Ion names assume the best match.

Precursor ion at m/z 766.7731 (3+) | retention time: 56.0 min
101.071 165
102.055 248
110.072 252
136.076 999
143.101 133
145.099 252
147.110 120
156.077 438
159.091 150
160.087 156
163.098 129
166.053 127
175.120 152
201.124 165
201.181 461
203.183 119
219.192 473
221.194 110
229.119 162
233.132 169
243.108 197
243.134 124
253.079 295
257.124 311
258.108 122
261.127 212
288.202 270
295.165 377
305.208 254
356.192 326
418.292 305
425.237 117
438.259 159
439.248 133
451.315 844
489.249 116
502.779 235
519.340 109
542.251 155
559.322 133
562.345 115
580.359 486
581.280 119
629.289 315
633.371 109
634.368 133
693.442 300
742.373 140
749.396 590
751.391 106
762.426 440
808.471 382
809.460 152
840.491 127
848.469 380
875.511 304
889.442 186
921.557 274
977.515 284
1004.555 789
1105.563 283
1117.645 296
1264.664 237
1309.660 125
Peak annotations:
101.071 immonium Q
102.055 immonium E
418.292 b1
451.315 y1
562.345 y2-18
580.359 y2
693.442 y3
762.426 b4
808.471 y4
875.511 b5
921.557 y5
1004.555 b6
1117.645 b7
1264.664 b8
Putative peptide: [iTRAQ8plex]-LSQEIEIM[Oxidation]ILDLEK[iTRAQ8plex]
Confidence: high, 98%
Alternative assignments: n/a
Modifications: an iTRAQ 8-plex tag on the N-terminus, oxidation on M8 and an iTRAQ 8-plex tag on K14
Molecular formula: C88[13C]14H176N22[15N]2O32S
Precursor error: -1.7 ppm
Backbone bonds with an ion: 11 of 13

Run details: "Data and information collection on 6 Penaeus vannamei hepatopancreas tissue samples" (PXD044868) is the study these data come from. Source organism: Penaeus vannamei. Recorded for this sample: material: hepatopancreas; treatment: white spot syndrome virus infection; time: 12 h post infection. Proteolysis was carried out with trypsin. Tandem mass spectra were obtained on Q Exactive HF.